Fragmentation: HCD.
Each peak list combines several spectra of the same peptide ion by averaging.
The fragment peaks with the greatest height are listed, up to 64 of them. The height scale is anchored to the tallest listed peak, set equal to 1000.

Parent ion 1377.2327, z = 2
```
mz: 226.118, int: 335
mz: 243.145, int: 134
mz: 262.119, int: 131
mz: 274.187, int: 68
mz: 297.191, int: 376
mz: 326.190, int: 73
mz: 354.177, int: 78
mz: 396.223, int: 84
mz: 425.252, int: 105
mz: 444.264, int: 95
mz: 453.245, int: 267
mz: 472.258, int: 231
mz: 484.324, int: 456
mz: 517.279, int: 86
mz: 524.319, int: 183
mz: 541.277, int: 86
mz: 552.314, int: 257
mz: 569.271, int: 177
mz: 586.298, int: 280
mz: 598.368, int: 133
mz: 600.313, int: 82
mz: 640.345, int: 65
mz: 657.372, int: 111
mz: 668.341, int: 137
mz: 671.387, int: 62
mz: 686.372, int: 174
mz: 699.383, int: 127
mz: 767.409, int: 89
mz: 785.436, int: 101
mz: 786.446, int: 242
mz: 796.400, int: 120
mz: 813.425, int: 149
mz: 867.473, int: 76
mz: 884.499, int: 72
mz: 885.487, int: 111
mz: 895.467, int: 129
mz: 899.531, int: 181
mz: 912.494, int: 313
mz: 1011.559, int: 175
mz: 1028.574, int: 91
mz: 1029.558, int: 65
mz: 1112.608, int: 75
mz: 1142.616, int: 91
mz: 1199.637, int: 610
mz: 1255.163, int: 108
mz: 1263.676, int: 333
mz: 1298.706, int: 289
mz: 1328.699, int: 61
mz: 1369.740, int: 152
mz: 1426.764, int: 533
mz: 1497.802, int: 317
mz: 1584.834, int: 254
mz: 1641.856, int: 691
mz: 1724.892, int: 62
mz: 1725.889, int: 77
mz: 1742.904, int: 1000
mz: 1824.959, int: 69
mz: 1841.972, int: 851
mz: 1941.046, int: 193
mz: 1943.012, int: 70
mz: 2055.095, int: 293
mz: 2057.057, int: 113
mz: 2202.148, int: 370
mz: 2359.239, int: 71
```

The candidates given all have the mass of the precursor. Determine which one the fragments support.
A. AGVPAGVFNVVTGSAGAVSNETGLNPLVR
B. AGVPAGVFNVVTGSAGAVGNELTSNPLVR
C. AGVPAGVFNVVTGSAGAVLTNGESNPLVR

B.

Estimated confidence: very high, 99%
Peak labels: 274.19 is y2, 484.32 is y4, 598.37 is y5, 786.45 is y7, 899.53 is y8, 1028.57 is y9, 1142.62 is y10, 1199.64 is y11, 1298.71 is y12, 1369.74 is y13, 1426.76 is y14, 1497.80 is y15, 1584.83 is y16, 1641.86 is y17, 1742.90 is y18, 1841.97 is y19, 1941.05 is y20, 2055.10 is y21, 2202.15 is y22, 1263.68 is y26(2+), 396.22 is b5, 453.25 is b6, 552.31 is b7, 699.38 is b8, 813.43 is b9, 912.49 is b10, 1011.56 is b11, 1112.61 is b12, 1725.89 is b20, 1724.89 is y18-H2O, 1824.96 is y19-NH3, 1255.16 is y26-NH3(2+), 796.40 is b9-NH3, 895.47 is b10-NH3, 425.25 is a6, 524.32 is a7, 671.39 is a8, 785.44 is a9, 884.50 is a10, 226.12 is internal-PAG, 262.12 is internal-FN, 472.26 is internal-PAGVF, 586.30 is internal-PAGVFN